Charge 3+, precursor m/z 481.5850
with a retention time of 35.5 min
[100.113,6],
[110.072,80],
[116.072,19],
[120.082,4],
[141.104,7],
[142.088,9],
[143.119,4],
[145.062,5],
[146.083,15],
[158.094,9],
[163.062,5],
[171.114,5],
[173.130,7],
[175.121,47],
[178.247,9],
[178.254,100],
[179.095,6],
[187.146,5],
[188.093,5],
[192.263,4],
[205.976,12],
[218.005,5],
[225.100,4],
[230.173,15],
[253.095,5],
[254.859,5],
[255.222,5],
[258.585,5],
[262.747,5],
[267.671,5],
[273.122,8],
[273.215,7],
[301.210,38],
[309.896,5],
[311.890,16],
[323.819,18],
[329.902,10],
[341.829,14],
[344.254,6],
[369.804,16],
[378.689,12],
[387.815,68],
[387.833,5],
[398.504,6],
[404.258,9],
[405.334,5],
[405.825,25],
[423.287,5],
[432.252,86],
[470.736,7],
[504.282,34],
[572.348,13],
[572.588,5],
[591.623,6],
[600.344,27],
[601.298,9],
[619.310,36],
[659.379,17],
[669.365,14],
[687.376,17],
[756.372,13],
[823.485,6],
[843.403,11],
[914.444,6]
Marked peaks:
ion	m/z
immonium H	110.07
y1-NH3	158.09
y1	175.12
internal SH	225.10
cleaved tag	230.17
internal HD	253.10
y2-NH3	273.12
a1	273.22
b1	301.21
y6^2	378.69
a2	404.26
b2	432.25
y4	504.28
a4	572.35
b4	600.34
y5-H2O	601.30
y5	619.31
a5	659.38
b5-H2O	669.37
b5	687.38
y6	756.37
y7	843.40
y8	914.44
Peptide: (+229.16)-AMPASHDTIDR (99%)
PTMs: a TMT 6/10/11-plex tag on the N-terminus | Formula: C57[13C]4H100N17[15N]O20S | Theoretical neutral mass: 1441.7187 Da | Mass error: +10.0 ppm | Share of listed intensity explained: 52% | Bond coverage: 8 of 10 | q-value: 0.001 | Neutral mass: 1441.733 Da | Residues whose order the peaks leave open: T8-D10

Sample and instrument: The sample was taken from Desulfitobacterium hafniense DCB-2. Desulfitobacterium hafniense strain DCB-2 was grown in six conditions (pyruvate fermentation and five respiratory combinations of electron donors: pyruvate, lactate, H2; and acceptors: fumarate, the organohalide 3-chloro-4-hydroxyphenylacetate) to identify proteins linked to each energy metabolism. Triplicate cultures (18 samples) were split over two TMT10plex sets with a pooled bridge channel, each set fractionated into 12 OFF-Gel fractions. Sample details: strain: DCB-2; material: cells; extract: OFF-Gel peptide fraction; fraction: 08. The proteins were cleaved with trypsin. MS/MS on Orbitrap Fusion Lumos, fragmentation by HCD.